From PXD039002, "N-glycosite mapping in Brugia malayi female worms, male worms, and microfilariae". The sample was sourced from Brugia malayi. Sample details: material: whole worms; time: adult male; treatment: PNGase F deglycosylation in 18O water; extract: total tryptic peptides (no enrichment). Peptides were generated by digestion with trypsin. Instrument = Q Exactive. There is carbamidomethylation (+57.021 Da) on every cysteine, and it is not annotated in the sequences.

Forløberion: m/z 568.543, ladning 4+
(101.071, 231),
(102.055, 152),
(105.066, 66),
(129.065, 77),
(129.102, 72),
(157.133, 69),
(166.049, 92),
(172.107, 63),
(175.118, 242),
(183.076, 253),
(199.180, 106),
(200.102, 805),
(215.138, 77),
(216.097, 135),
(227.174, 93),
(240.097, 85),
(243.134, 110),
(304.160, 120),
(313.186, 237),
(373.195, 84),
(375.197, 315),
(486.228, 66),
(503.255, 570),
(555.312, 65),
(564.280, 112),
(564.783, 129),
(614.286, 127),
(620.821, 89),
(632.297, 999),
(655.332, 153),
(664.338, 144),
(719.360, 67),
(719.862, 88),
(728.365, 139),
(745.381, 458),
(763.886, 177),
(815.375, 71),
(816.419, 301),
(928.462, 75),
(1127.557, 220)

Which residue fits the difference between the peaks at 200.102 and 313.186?
A gap of 113.084 fits leucine or isoleucine (L/I), residue mass 113.084.

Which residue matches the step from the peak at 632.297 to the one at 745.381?
Peak-to-peak difference 113.084; matches leucine or isoleucine (L/I), residue mass 113.084.

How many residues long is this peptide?
20 amino acid residues.

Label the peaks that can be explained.
175.118  y1 +R
304.160  y2 +E
375.197  y3 +A
503.255  y4 +Q
632.297  y5 +E
745.381  y6 +L
373.195  y6^2+
816.419  y7 +A
200.102  b2 +AQ
313.186  b3 +I
555.312  b5 +LE
1127.557  b10
564.280  b10^2+
620.821  b11^2+ +I
664.338  b12^2+ +S
728.365  b13^2+ +Q
763.886  b14^2+ +A
486.228  y4-NH3
614.286  y5-H2O
183.076  b2-NH3
655.332  b12-H2O^2+
719.360  b13-H2O^2+
172.107  a2
199.180  int. IL-CO
215.138  int. LE-CO
216.097  int. SQ
227.174  int. IL
243.134  int. LE
101.071  imm Q
102.055  imm E
564.783  b10^2+ 13C
719.862  b13-H2O^2+ 13C

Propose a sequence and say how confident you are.
1) AQILEAEKDEISQALEQAER 99%

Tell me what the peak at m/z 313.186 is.
You are looking at b3 at m/z 313.186, which corresponds to the first 3 residues (AQI), charge 1+.

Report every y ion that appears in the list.
y1, y2, y3, y4, y5, y6 and y7.

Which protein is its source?
Bm3307 (bma-unc-54.1, A0A0H5S2M8), residues 1671 to 1690 (not unique: other genes encoding it, 1).

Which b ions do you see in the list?
b2, b3, b5, b10, b11, b12, b13 and b14.